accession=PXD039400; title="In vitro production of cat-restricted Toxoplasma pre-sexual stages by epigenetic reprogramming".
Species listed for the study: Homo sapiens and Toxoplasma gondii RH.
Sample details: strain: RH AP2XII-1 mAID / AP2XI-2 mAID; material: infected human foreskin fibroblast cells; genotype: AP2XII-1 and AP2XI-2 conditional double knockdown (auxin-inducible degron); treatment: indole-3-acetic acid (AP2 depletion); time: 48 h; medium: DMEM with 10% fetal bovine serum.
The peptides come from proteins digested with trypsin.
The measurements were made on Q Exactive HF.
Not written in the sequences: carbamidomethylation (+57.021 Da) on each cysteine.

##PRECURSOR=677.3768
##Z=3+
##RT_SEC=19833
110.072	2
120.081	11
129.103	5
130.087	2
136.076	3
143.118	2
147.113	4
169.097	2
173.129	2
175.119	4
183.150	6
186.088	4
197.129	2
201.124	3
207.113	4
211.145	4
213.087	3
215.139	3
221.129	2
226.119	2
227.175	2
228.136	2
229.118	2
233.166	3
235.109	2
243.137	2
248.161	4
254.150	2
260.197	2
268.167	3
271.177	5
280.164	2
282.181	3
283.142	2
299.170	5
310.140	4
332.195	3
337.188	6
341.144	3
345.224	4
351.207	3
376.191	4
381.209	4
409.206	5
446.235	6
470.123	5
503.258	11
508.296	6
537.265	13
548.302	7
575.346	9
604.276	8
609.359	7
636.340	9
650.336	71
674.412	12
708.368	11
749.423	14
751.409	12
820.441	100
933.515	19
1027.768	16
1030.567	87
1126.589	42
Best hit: GGAIPGLSFSLPIGIFGGGGQK (confidence 90%)
Molecular formula: C94H148N24O26; Monoisotopic mass: 2029.0997 Da; Intensity explained: 59%; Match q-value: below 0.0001; Protein match: Putative ATP-dependent hsl protease ATP-binding subunit hslU (TGRH88_009180, A0A7J6KE96); Neutral mass: 2029.109 Da
Peaks accounted for: y9 = 820.441; y11 = 1030.567; y7 = 650.336; y10 = 933.515; imm. F = 120.081; y6 = 503.258; int IP-CO = 183.150; y5 = 446.235; a4 = 271.177; y1-H2O = 129.103; b4 = 299.170; y1 = 147.113; int SF-CO = 207.113; b3 = 186.088; int IP = 211.145; y3 = 332.195; int IPG = 268.167; int AIP = 282.181; int LS = 201.124; y1-NH3 = 130.087; int LS-CO = 173.129; int SF = 235.109